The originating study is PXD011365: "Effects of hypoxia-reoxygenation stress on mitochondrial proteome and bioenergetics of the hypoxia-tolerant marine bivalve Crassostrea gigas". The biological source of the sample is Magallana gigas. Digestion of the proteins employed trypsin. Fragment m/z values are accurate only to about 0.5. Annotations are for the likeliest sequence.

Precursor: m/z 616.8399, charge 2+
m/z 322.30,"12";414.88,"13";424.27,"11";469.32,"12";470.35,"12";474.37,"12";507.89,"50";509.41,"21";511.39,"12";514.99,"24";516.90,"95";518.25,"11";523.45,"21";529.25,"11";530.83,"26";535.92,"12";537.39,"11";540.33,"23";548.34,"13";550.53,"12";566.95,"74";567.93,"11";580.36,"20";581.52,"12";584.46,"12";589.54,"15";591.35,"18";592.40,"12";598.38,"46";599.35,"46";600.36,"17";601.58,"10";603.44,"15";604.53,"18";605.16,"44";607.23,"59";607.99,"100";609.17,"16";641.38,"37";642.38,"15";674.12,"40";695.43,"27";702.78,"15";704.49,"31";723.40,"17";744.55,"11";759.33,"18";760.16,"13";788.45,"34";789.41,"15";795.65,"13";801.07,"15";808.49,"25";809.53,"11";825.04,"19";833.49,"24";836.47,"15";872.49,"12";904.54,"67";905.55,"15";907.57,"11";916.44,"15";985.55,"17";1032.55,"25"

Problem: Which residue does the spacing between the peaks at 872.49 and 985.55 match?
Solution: The residue matching the gap of 113.06 is leucine or isoleucine (L/I), residue mass 113.08.

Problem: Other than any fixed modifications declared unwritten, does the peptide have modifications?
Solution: No, there is none to report.

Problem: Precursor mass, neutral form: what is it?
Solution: Multiplying (m/z − 1.00728) by 2 gives a neutral mass of 1231.665 Da.

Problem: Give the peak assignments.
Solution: 474.37: y4 | 603.44: y5 | 704.49: y6 | 833.49: y7 | 904.54: y8 | 1032.55: y9 | 516.90: y9(2+) | 529.25: b5 | 759.33: b7 | 872.49: b8 | 985.55: b9 | 607.99: prec-18(2+) | 905.55: y8 isotope

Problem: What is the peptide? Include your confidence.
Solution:
1. SLQAETELITK [99%]